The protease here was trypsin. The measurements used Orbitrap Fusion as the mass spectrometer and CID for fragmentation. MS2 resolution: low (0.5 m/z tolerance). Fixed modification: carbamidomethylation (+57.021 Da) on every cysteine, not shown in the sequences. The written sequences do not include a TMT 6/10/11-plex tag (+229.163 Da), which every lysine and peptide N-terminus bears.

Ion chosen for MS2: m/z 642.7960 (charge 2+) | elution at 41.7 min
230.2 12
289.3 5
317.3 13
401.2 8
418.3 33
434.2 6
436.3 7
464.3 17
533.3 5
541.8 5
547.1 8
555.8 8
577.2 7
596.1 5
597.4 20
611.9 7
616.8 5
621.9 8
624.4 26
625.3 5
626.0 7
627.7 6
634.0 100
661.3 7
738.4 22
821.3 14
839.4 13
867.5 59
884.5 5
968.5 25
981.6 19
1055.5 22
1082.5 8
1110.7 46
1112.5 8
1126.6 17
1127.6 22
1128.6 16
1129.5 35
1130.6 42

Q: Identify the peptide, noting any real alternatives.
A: SFCNENER (0.99)

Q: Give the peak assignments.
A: {"y3": 418.3, "y5": 661.3, "y6": 821.3, "y7": 968.5, "b1": 317.3, "b2": 464.3, "b3": 624.4, "b4": 738.4, "b5": 867.5, "b6": 981.6, "b7": 1110.7, "y3-NH3": 401.2, "a1": 289.3, "a2": 436.3, "a7": 1082.5, "prec-H2O^2+": 634.0, "b3 isotope": 625.3}

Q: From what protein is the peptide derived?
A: FACT complex subunit SSRP1 (PAPYR_2412, A0ABQ8UTF3), residues 377 to 384.